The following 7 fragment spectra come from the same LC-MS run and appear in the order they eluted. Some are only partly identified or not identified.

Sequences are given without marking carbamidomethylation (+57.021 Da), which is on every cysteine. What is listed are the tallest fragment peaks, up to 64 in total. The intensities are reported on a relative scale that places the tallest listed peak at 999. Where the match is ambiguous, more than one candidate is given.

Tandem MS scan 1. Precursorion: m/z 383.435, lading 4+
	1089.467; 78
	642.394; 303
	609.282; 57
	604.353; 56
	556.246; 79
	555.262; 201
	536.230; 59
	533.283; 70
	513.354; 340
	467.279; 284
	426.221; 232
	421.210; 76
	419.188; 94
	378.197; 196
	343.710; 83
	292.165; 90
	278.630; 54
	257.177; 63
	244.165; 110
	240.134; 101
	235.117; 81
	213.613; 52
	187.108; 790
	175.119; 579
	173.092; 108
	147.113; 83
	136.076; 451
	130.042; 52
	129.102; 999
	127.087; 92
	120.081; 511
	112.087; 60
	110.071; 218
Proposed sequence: IAEKEEEFENHR (prob. 90%)
Calculated mass: 1529.7110 Da
Peaks accounted for:
	1089.467; 78 "y8"
	642.394; 303 "unassigned"
	609.282; 57 "y9^2"
	604.353; 56 "unassigned"
	556.246; 79 "unassigned"
	555.262; 201 "y4"
	536.230; 59 "y8-H2O^2"
	533.283; 70 "unassigned"
	513.354; 340 "unassigned"
	467.279; 284 "unassigned"
	426.221; 232 "y3"
	421.210; 76 "unassigned"
	419.188; 94 "unassigned"
	378.197; 196 "unassigned"
	343.710; 83 "unassigned"
	292.165; 90 "unassigned"
	278.630; 54 "unassigned"
	257.177; 63 "unassigned"
	244.165; 110 "unassigned"
	240.134; 101 "unassigned"
	235.117; 81 "unassigned"
	213.613; 52 "y3^2"
	187.108; 790 "unassigned"
	175.119; 579 "y1"
	173.092; 108 "unassigned"
	147.113; 83 "unassigned"
	136.076; 451 "unassigned"
	130.042; 52 "unassigned"
	129.102; 999 "unassigned"
	127.087; 92 "unassigned"
	120.081; 511 "Imm-F"
	112.087; 60 "Imm-R-NH3"
	110.071; 218 "Imm-H"

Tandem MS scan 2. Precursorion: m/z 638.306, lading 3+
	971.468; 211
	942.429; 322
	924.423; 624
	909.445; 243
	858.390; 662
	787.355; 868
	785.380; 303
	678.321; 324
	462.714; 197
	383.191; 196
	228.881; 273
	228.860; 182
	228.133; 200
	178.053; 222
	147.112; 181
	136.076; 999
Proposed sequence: SDHPIQYTLAGEESHTK (prob. 90%)
Calculated mass: 1911.8963 Da
Peaks accounted for:
	971.468; 211 "y9"
	942.429; 322 "b8"
	924.423; 624 "b8-H2O"
	909.445; 243 "unassigned"
	858.390; 662 "y8"
	787.355; 868 "y7"
	785.380; 303 "unassigned"
	678.321; 324 "b6"
	462.714; 197 "b8-H2O^2"
	383.191; 196 "unassigned"
	228.881; 273 "unassigned"
	228.860; 182 "unassigned"
	228.133; 200 "unassigned"
	178.053; 222 "unassigned"
	147.112; 181 "y1"
	136.076; 999 "Imm-Y"

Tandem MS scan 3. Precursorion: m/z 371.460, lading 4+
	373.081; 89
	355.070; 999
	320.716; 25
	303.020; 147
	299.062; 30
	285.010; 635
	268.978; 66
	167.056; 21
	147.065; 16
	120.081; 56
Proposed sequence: FASAHLTDVPLRR (prob. 60%); or another sequence or form (prob. 40%)
Peaks accounted for:
	373.081; 89 "unassigned"
	355.070; 999 "unassigned"
	320.716; 25 "y5^2"
	303.020; 147 "unassigned"
	299.062; 30 "unassigned"
	285.010; 635 "unassigned"
	268.978; 66 "unassigned"
	167.056; 21 "unassigned"
	147.065; 16 "unassigned"
	120.081; 56 "Imm-F"

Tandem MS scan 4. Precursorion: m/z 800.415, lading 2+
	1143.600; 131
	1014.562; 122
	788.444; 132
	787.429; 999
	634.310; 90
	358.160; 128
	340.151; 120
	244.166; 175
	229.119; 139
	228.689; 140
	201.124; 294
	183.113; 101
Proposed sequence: EVEVENIPTEVSVR (prob. 90%)
Calculated mass: 1598.8152 Da
Peaks accounted for:
	1143.600; 131 "y10"
	1014.562; 122 "y9"
	788.444; 132 "unassigned"
	787.429; 999 "y7"
	634.310; 90 "unassigned"
	358.160; 128 "b3"
	340.151; 120 "b3-H2O"
	244.166; 175 "unassigned"
	229.119; 139 "b2"
	228.689; 140 "unassigned"
	201.124; 294 "a2"
	183.113; 101 "unassigned"

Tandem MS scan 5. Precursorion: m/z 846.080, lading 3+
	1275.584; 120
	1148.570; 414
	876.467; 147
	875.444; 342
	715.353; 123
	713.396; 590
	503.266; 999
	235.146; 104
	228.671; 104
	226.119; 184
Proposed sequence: YVAMHISAEEGSIGNTYPLPQMK (prob. 90%)
Calculated mass: 2535.2138 Da
Peaks accounted for:
	1275.584; 120 "b12"
	1148.570; 414 "y10"
	876.467; 147 "y7"
	875.444; 342 "unassigned"
	715.353; 123 "b6"
	713.396; 590 "y6"
	503.266; 999 "y4"
	235.146; 104 "a2"
	228.671; 104 "unassigned"
	226.119; 184 "internal PQ"

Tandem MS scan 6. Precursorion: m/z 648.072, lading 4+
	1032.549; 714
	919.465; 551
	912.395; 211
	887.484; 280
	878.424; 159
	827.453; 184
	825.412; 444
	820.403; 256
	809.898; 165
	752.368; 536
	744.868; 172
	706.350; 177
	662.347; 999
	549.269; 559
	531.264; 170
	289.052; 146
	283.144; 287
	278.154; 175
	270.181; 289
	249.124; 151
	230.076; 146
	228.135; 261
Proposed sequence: KDGTFIYFEDNAGVIVNNKGEMK (prob. 90%)
Calculated mass: 2588.2581 Da
Peaks accounted for:
	1032.549; 714 "y9"
	919.465; 551 "y8"
	912.395; 211 "unassigned"
	887.484; 280 "unassigned"
	878.424; 159 "unassigned"
	827.453; 184 "unassigned"
	825.412; 444 "b7"
	820.403; 256 "y7"
	809.898; 165 "unassigned"
	752.368; 536 "unassigned"
	744.868; 172 "y14^2"
	706.350; 177 "y6"
	662.347; 999 "b6"
	549.269; 559 "b5"
	531.264; 170 "b5-H2O"
	289.052; 146 "unassigned"
	283.144; 287 "b3-H2O"
	278.154; 175 "y2"
	270.181; 289 "internal GVI"
	249.124; 151 "internal TF"
	230.076; 146 "internal DN"
	228.135; 261 "internal AGV"

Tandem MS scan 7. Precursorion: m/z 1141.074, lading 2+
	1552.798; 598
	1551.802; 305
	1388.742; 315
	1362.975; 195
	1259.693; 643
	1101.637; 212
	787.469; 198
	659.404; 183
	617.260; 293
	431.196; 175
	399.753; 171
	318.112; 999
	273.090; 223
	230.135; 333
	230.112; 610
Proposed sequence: DAMIGEIYEGTSNIQLNTIAK (prob. 90%)
Calculated mass: 2280.1308 Da
Peaks accounted for:
	1552.798; 598 "unassigned"
	1551.802; 305 "y14"
	1388.742; 315 "y13"
	1362.975; 195 "unassigned"
	1259.693; 643 "y12"
	1101.637; 212 "y10"
	787.469; 198 "y7"
	659.404; 183 "y6"
	617.260; 293 "b6"
	431.196; 175 "b4"
	399.753; 171 "unassigned"
	318.112; 999 "b3"
	273.090; 223 "unassigned"
	230.135; 333 "unassigned"
	230.112; 610 "unassigned"

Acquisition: Sample from Caenorhabditis elegans. Recorded for this sample: material: whole animals, neuronal proteins labelled by TurboID; genotype: pkc-1(nj3) loss of function; pan-neuronal TurboID; time: young adult; extract: streptavidin-enriched proteins, total peptides. Digestion of the proteins employed trypsin. Instrument: Q Exactive HF, HCD.